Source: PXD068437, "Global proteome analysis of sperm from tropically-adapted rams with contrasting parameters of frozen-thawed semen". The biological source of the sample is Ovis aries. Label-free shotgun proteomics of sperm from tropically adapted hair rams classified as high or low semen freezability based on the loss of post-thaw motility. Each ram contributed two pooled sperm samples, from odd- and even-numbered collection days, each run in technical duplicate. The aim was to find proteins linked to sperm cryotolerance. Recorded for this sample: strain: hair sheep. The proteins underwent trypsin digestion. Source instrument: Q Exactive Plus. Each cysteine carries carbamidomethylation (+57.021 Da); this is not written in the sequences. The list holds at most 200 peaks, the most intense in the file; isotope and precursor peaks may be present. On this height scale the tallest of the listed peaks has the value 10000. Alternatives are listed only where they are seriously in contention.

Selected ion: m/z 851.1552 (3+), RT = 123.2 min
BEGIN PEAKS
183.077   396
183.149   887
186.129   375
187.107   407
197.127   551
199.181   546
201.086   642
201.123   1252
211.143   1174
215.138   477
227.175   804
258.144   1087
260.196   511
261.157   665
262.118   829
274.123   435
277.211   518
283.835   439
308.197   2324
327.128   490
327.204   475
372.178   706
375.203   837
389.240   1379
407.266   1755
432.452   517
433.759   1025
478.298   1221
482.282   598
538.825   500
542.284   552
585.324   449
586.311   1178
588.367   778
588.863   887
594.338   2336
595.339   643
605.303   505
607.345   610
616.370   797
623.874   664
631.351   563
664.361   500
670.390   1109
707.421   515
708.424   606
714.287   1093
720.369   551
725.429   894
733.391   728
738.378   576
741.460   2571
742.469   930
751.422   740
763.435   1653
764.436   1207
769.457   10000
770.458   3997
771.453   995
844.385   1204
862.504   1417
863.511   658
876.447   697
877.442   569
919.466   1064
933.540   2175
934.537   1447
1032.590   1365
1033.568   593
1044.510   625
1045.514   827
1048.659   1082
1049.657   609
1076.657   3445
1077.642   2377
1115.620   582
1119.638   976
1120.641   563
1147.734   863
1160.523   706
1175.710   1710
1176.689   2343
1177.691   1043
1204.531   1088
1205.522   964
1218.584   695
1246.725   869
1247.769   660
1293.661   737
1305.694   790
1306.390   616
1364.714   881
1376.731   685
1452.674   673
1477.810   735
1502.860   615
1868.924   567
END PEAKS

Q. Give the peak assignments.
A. y2-H2O = 258.144, int(PPL) = 308.197, int(FNI) = 375.203, y3 = 389.240, int(VPPL) = 407.266, b8 2+ = 433.759, b9 2+ = 482.282, b10 2+ = 538.825, b11 2+ = 588.367, b11 2+ 13C = 588.863, int(PPLVAE) = 607.345, y5 = 616.370, b12 2+ = 623.874, b6 = 670.390, a7 = 741.460, a7 13C = 742.469, b15-H2O 2+ = 751.422, y6 = 763.435, y6 13C = 764.436, b7 = 769.457, b7 13C = 770.458, y7 = 862.504, y7 13C = 863.511, y8 = 933.540, y8 13C = 934.537, y9 = 1032.590, b10 = 1076.657, y10 = 1119.638, y10 13C = 1120.641, b11 = 1175.710, y12 = 1305.694, y13 = 1376.731

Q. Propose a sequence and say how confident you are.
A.
1. RLAVETVPPLVAEGSVAVFNILEK | firm, 99%